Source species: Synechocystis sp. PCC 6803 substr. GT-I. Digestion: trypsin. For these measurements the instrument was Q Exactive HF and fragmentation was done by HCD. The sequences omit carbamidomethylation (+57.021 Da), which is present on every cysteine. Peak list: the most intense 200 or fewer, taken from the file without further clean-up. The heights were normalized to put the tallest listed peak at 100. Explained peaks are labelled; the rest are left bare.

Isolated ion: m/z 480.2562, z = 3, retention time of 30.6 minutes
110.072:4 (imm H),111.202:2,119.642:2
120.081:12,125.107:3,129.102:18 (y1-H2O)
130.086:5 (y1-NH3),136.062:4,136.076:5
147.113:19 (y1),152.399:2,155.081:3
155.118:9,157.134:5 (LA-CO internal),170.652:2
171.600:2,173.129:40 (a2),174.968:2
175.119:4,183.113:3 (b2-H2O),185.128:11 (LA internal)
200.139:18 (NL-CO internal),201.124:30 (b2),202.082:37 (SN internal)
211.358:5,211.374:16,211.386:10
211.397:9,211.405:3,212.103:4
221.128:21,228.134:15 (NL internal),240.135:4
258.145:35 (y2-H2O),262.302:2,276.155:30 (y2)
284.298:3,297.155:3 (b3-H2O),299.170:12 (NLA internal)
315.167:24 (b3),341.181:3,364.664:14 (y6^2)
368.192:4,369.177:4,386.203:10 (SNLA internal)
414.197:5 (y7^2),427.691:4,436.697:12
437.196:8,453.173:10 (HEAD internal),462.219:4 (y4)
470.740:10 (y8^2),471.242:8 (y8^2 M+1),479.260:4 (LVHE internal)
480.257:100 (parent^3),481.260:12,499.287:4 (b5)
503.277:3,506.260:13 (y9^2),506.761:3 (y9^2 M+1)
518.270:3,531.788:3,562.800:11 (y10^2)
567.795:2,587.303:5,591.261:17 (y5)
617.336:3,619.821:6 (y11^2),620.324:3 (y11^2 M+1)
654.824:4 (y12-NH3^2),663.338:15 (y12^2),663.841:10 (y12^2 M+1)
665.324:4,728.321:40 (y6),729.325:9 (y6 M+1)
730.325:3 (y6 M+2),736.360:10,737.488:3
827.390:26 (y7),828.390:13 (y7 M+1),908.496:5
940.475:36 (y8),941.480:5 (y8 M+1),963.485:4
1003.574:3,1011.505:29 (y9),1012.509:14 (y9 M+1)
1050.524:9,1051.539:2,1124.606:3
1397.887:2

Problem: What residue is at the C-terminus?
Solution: Lysine, written K.

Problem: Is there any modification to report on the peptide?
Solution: No modifications to list.

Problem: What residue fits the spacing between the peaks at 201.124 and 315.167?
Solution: Observed difference: 114.043. Matching residue: asparagine (N). Residue mass: 114.043.

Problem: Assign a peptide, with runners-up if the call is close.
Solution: LSNLALVHEADEK
Est. probability: 0.99
Other candidates: none found

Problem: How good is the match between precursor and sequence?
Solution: With a calculated m/z of 480.2561, the error comes to +0.3 ppm.